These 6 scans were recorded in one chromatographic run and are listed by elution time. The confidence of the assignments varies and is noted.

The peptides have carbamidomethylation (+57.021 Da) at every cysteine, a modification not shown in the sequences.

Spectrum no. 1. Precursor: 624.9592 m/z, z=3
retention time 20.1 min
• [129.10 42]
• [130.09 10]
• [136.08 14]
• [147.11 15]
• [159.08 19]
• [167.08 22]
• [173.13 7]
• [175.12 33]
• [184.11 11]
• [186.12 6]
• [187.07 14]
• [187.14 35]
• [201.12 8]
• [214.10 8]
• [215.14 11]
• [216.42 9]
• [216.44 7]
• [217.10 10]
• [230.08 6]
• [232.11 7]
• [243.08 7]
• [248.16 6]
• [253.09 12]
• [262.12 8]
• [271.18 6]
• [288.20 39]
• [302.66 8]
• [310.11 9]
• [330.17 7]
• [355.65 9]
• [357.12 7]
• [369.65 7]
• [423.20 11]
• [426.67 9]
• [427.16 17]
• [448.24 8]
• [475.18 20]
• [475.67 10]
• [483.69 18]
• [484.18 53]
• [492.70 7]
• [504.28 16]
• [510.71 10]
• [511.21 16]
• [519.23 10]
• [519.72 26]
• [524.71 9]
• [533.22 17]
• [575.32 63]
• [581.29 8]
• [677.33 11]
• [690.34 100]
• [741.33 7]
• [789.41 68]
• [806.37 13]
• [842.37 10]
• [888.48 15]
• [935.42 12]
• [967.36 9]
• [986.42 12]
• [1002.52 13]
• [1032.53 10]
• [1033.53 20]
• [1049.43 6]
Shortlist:
1. QMDKN[Deamidated]HDNVVDASEIR isolated at M+1, fairly confident, 85%
Ions assigned:
• [129.10 42] unknown
• [130.09 10] unknown
• [136.08 14] unknown
• [147.11 15] unknown
• [159.08 19] int. AS
• [167.08 22] unknown
• [173.13 7] unknown
• [175.12 33] y1
• [184.11 11] unknown
• [186.12 6] unknown
• [187.07 14] int. DA
• [187.14 35] unknown
• [201.12 8] unknown
• [214.10 8] unknown
• [215.14 11] unknown
• [216.42 9] unknown
• [216.44 7] unknown
• [217.10 10] unknown
• [230.08 6] int. DN
• [232.11 7] a2
• [243.08 7] b2-NH3
• [248.16 6] unknown
• [253.09 12] int. N[Deamidated]H
• [262.12 8] unknown
• [271.18 6] y2-NH3
• [288.20 39] y2
• [302.66 8] unknown
• [310.11 9] unknown
• [330.17 7] int. SEI
• [355.65 9] unknown
• [357.12 7] b3-H2O
• [369.65 7] b6-NH3++
• [423.20 11] unknown
• [426.67 9] b7-H2O++
• [427.16 17] b7-NH3++
• [448.24 8] unknown
• [475.18 20] unknown
• [475.67 10] unknown
• [483.69 18] b8-H2O++
• [484.18 53] b8-NH3++
• [492.70 7] b8++
• [504.28 16] y4
• [510.71 10] unknown
• [511.21 16] unknown
• [519.23 10] unknown
• [519.72 26] unknown
• [524.71 9] unknown
• [533.22 17] b9-H2O++
• [575.32 63] y5
• [581.29 8] unknown
• [677.33 11] unknown
• [690.34 100] y6
• [741.33 7] unknown
• [789.41 68] y7
• [806.37 13] unknown
• [842.37 10] unknown
• [888.48 15] y8
• [935.42 12] unknown
• [967.36 9] b8-NH3
• [986.42 12] unknown
• [1002.52 13] y9
• [1032.53 10] unknown
• [1033.53 20] unknown
• [1049.43 6] unknown

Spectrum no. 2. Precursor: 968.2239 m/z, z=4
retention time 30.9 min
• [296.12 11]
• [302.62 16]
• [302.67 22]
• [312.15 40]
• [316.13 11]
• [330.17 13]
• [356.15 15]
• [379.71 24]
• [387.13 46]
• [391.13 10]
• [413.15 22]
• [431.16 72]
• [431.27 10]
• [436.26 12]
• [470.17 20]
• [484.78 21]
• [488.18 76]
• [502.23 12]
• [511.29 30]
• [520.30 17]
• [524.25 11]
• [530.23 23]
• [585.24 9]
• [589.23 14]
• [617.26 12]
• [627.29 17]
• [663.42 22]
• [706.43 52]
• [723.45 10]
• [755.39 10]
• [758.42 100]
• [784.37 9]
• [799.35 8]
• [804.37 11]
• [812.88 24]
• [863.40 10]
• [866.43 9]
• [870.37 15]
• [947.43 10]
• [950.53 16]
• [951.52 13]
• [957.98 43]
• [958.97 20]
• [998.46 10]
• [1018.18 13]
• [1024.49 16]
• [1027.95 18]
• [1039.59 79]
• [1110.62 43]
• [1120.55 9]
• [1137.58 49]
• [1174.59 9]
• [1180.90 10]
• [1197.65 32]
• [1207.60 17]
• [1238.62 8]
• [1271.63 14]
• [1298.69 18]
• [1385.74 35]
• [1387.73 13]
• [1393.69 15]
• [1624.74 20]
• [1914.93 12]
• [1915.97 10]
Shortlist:
1. EVTPCETPPSTKPEESALPMSDVSTSAAPLPTEQKR isolated at M+2, fairly confident, 90%
Ions assigned:
• [296.12 11] unknown
• [302.62 16] unknown
• [302.67 22] unknown
• [312.15 40] b3-H2O
• [316.13 11] int. PMS
• [330.17 13] b3
• [356.15 15] int. PEE
• [379.71 24] y6++
• [387.13 46] int. PCE
• [391.13 10] int. CET
• [413.15 22] unknown
• [431.16 72] int. PMSD
• [431.27 10] y3
• [436.26 12] y7++
• [470.17 20] unknown
• [484.78 21] y8++
• [488.18 76] int. TPCE
• [502.23 12] unknown
• [511.29 30] y9-H2O++
• [520.30 17] y9++
• [524.25 11] unknown
• [530.23 23] int. PMSDV
• [585.24 9] int. PCETP
• [589.23 14] unknown
• [617.26 12] int. PMSDVS
• [627.29 17] unknown
• [663.42 22] unknown
• [706.43 52] unknown
• [723.45 10] unknown
• [755.39 10] unknown
• [758.42 100] y6
• [784.37 9] unknown
• [799.35 8] unknown
• [804.37 11] unknown
• [812.88 24] unknown
• [863.40 10] unknown
• [866.43 9] unknown
• [870.37 15] unknown
• [947.43 10] unknown
• [950.53 16] y8-H2O
• [951.52 13] y8-NH3
• [957.98 43] y18++
• [958.97 20] unknown
• [998.46 10] unknown
• [1018.18 13] unknown
• [1024.49 16] unknown
• [1027.95 18] unknown
• [1039.59 79] y9
• [1110.62 43] y10
• [1120.55 9] unknown
• [1137.58 49] unknown
• [1174.59 9] unknown
• [1180.90 10] unknown
• [1197.65 32] y11
• [1207.60 17] unknown
• [1238.62 8] unknown
• [1271.63 14] unknown
• [1298.69 18] y12
• [1385.74 35] y13
• [1387.73 13] unknown
• [1393.69 15] unknown
• [1624.74 20] unknown
• [1914.93 12] y18
• [1915.97 10] unknown

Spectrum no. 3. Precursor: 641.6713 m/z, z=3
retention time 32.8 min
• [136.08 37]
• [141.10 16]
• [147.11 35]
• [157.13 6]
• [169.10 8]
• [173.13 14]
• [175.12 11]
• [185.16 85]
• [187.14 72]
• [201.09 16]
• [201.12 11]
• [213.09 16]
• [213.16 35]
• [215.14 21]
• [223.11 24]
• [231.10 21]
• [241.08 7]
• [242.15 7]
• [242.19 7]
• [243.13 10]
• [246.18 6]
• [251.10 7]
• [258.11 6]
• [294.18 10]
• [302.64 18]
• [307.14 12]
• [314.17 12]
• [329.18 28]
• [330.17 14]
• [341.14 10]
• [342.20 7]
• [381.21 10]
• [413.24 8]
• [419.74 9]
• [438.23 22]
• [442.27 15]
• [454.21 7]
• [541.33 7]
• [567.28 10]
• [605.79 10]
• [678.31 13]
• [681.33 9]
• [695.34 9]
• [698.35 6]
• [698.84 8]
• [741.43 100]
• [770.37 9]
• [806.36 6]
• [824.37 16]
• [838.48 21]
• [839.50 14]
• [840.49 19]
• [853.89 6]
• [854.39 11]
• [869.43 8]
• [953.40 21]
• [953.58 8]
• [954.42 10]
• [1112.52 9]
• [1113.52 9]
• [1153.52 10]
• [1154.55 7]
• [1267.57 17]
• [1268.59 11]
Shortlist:
1. VLEAIKNSIEEQEGSFK isolated at M+2, confident, 99%
Ions assigned:
• [136.08 37] unknown
• [141.10 16] unknown
• [147.11 35] y1
• [157.13 6] unknown
• [169.10 8] unknown
• [173.13 14] unknown
• [175.12 11] unknown
• [185.16 85] a2
• [187.14 72] unknown
• [201.09 16] unknown
• [201.12 11] unknown
• [213.09 16] unknown
• [213.16 35] b2
• [215.14 21] unknown
• [223.11 24] unknown
• [231.10 21] unknown
• [241.08 7] unknown
• [242.15 7] unknown
• [242.19 7] unknown
• [243.13 10] unknown
• [246.18 6] unknown
• [251.10 7] unknown
• [258.11 6] unknown
• [294.18 10] y2
• [302.64 18] unknown
• [307.14 12] unknown
• [314.17 12] int. LEA
• [329.18 28] unknown
• [330.17 14] int. SIE
• [341.14 10] unknown
• [342.20 7] b3
• [381.21 10] y3
• [413.24 8] b4
• [419.74 9] b8-NH3++
• [438.23 22] y4
• [442.27 15] int. EAIK
• [454.21 7] unknown
• [541.33 7] unknown
• [567.28 10] y5
• [605.79 10] unknown
• [678.31 13] y6-NH3
• [681.33 9] unknown
• [695.34 9] y6
• [698.35 6] y12++
• [698.84 8] unknown
• [741.43 100] unknown
• [770.37 9] unknown
• [806.36 6] y7-H2O
• [824.37 16] y7
• [838.48 21] b8-NH3
• [839.50 14] unknown
• [840.49 19] unknown
• [853.89 6] unknown
• [854.39 11] unknown
• [869.43 8] unknown
• [953.40 21] unknown
• [953.58 8] unknown
• [954.42 10] unknown
• [1112.52 9] unknown
• [1113.52 9] unknown
• [1153.52 10] y10
• [1154.55 7] unknown
• [1267.57 17] y11
• [1268.59 11] unknown

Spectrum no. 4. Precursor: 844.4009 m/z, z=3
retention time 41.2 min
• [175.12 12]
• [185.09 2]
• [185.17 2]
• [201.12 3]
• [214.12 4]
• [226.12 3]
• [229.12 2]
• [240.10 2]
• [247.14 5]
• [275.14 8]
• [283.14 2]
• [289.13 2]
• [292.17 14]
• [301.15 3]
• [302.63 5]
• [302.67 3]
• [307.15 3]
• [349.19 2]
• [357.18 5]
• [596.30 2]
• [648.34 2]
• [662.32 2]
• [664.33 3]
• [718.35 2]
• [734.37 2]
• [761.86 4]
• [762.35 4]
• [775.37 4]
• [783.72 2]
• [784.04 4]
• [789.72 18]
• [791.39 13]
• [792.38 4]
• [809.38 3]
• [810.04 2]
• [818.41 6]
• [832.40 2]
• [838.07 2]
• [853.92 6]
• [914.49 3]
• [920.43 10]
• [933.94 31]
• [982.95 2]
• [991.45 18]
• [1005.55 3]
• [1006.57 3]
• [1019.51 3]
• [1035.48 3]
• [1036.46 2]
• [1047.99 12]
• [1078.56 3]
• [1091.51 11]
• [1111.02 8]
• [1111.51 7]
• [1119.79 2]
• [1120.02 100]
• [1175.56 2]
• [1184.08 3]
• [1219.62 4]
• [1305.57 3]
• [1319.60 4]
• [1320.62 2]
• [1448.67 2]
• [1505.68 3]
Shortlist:
1. YKGSLDCALSIMRDEGPMSLMR isolated at M+1, confident, 99%
Ions assigned:
• [175.12 12] y1
• [185.09 2] unknown
• [185.17 2] unknown
• [201.12 3] int. SL
• [214.12 4] unknown
• [226.12 3] unknown
• [229.12 2] int. LD
• [240.10 2] unknown
• [247.14 5] unknown
• [275.14 8] b2-NH3
• [283.14 2] unknown
• [289.13 2] y2-NH3
• [292.17 14] b2
• [301.15 3] unknown
• [302.63 5] unknown
• [302.67 3] unknown
• [307.15 3] unknown
• [349.19 2] b3
• [357.18 5] unknown
• [596.30 2] unknown
• [648.34 2] unknown
• [662.32 2] unknown
• [664.33 3] b6
• [718.35 2] y12++
• [734.37 2] y6
• [761.86 4] y13++
• [762.35 4] unknown
• [775.37 4] unknown
• [783.72 2] unknown
• [784.04 4] unknown
• [789.72 18] y21+++
• [791.39 13] y7
• [792.38 4] unknown
• [809.38 3] unknown
• [810.04 2] unknown
• [818.41 6] y14++
• [832.40 2] unknown
• [838.07 2] prec-H2O+++
• [853.92 6] y15++
• [914.49 3] unknown
• [920.43 10] y8
• [933.94 31] y16++
• [982.95 2] y17-NH3++
• [991.45 18] y17++
• [1005.55 3] unknown
• [1006.57 3] unknown
• [1019.51 3] unknown
• [1035.48 3] y9
• [1036.46 2] unknown
• [1047.99 12] y18++
• [1078.56 3] unknown
• [1091.51 11] y19++
• [1111.02 8] y20-H2O++
• [1111.51 7] y20-NH3++
• [1119.79 2] unknown
• [1120.02 100] y20++
• [1175.56 2] y21-NH3++
• [1184.08 3] y21++
• [1219.62 4] unknown
• [1305.57 3] y11-NH3
• [1319.60 4] unknown
• [1320.62 2] unknown
• [1448.67 2] unknown
• [1505.68 3] y13-NH3

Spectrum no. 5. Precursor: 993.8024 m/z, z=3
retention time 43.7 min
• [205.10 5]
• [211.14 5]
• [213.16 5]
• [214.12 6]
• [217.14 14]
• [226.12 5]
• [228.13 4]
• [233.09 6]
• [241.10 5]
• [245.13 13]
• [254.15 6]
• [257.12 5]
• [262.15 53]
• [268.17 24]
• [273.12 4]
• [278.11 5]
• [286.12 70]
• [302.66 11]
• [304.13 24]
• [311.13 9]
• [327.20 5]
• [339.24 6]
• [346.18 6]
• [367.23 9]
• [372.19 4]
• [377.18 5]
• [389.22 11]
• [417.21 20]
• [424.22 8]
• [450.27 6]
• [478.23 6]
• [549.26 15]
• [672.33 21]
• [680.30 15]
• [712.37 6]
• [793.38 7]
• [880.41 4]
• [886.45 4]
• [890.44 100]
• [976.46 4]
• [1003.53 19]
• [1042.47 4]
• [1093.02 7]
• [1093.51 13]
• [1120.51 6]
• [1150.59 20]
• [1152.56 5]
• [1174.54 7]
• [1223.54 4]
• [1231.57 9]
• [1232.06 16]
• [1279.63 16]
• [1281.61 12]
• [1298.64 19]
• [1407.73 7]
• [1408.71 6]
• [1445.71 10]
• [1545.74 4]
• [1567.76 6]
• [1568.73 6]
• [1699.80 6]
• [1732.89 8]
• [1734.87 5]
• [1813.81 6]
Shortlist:
1. ATMLVN[Deamidated]YTGNVDMCKEFLPLMATDSR isolated at M+1, tentative, 50%
2. ATMLVNYTGNVDMCKEFLPLMATDSR isolated at M+2, tentative, 40%
Either deamidation, or the instrument picked a heavier isotope.
Ions assigned for the leading candidate:
• [205.10 5] int. TM-CO
• [211.14 5] int. LP
• [213.16 5] int. LV
• [214.12 6] int. NV
• [217.14 14] int. ML-CO
• [226.12 5] unknown
• [228.13 4] unknown
• [233.09 6] int. TM
• [241.10 5] unknown
• [245.13 13] int. ML
• [254.15 6] unknown
• [257.12 5] unknown
• [262.15 53] y2
• [268.17 24] unknown
• [273.12 4] int. TGN
• [278.11 5] unknown
• [286.12 70] b3-H2O
• [302.66 11] unknown
• [304.13 24] b3
• [311.13 9] unknown
• [327.20 5] unknown
• [339.24 6] unknown
• [346.18 6] int. TML
• [367.23 9] unknown
• [372.19 4] int. TGNV
• [377.18 5] y3
• [389.22 11] a4
• [417.21 20] b4
• [424.22 8] unknown
• [450.27 6] unknown
• [478.23 6] y4
• [549.26 15] y5
• [672.33 21] unknown
• [680.30 15] y6
• [712.37 6] unknown
• [793.38 7] y7
• [880.41 4] unknown
• [886.45 4] unknown
• [890.44 100] y8
• [976.46 4] unknown
• [1003.53 19] y9
• [1042.47 4] y18++
• [1093.02 7] y19++
• [1093.51 13] b19++
• [1120.51 6] unknown
• [1150.59 20] y10
• [1152.56 5] unknown
• [1174.54 7] y20++
• [1223.54 4] y21-NH3++
• [1231.57 9] unknown
• [1232.06 16] y21++
• [1279.63 16] y11
• [1281.61 12] y22++
• [1298.64 19] unknown
• [1407.73 7] y12
• [1408.71 6] unknown
• [1445.71 10] unknown
• [1545.74 4] unknown
• [1567.76 6] y13
• [1568.73 6] unknown
• [1699.80 6] unknown
• [1732.89 8] unknown
• [1734.87 5] unknown
• [1813.81 6] y15

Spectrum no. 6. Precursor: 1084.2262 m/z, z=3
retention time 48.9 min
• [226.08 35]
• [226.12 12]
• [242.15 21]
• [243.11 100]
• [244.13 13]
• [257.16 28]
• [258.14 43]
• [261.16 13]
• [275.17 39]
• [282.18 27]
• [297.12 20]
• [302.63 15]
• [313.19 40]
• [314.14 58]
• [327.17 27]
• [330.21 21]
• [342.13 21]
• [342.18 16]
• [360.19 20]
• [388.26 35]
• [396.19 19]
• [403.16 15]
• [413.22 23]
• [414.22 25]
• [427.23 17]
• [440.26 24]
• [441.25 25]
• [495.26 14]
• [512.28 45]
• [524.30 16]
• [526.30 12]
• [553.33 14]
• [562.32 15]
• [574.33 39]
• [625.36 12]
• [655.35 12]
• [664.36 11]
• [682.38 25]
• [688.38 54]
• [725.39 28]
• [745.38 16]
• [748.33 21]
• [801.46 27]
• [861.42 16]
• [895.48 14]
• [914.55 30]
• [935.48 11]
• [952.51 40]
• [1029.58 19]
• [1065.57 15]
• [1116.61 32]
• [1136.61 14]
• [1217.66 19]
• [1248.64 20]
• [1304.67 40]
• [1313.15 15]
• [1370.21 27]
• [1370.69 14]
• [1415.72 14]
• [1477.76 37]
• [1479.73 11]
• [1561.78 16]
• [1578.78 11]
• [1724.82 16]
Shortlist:
1. VVNQALESSQLLDKYEQSTSDLLNWIQK isolated at M+1, confident, 99%
Ions assigned:
• [226.08 35] unknown
• [226.12 12] unknown
• [242.15 21] unknown
• [243.11 100] unknown
• [244.13 13] unknown
• [257.16 28] y2-H2O
• [258.14 43] y2-NH3
• [261.16 13] unknown
• [275.17 39] y2
• [282.18 27] unknown
• [297.12 20] unknown
• [302.63 15] unknown
• [313.19 40] b3
• [314.14 58] int. NQA
• [327.17 27] unknown
• [330.21 21] unknown
• [342.13 21] unknown
• [342.18 16] int. VNQ
• [360.19 20] unknown
• [388.26 35] y3
• [396.19 19] unknown
• [403.16 15] unknown
• [413.22 23] int. VNQA
• [414.22 25] int. LNW
• [427.23 17] int. NQAL
• [440.26 24] unknown
• [441.25 25] b4
• [495.26 14] b5-NH3
• [512.28 45] b5
• [524.30 16] unknown
• [526.30 12] unknown
• [553.33 14] unknown
• [562.32 15] unknown
• [574.33 39] y4
• [625.36 12] b6
• [655.35 12] unknown
• [664.36 11] unknown
• [682.38 25] unknown
• [688.38 54] y5
• [725.39 28] unknown
• [745.38 16] unknown
• [748.33 21] unknown
• [801.46 27] y6
• [861.42 16] unknown
• [895.48 14] unknown
• [914.55 30] y7
• [935.48 11] unknown
• [952.51 40] unknown
• [1029.58 19] y8
• [1065.57 15] unknown
• [1116.61 32] y9
• [1136.61 14] unknown
• [1217.66 19] y10
• [1248.64 20] y21++
• [1304.67 40] y11
• [1313.15 15] y22++
• [1370.21 27] unknown
• [1370.69 14] unknown
• [1415.72 14] y12-NH3
• [1477.76 37] unknown
• [1479.73 11] b26-NH3++
• [1561.78 16] y13
• [1578.78 11] unknown
• [1724.82 16] y14

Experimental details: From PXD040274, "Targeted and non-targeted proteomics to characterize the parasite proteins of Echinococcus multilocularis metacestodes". The sample material stems from Echinococcus multilocularis. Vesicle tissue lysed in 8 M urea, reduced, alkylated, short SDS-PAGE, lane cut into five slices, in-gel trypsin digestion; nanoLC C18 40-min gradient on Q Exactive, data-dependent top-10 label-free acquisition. Proteins were proteolysed with trypsin. Method used for fragmentation: HCD.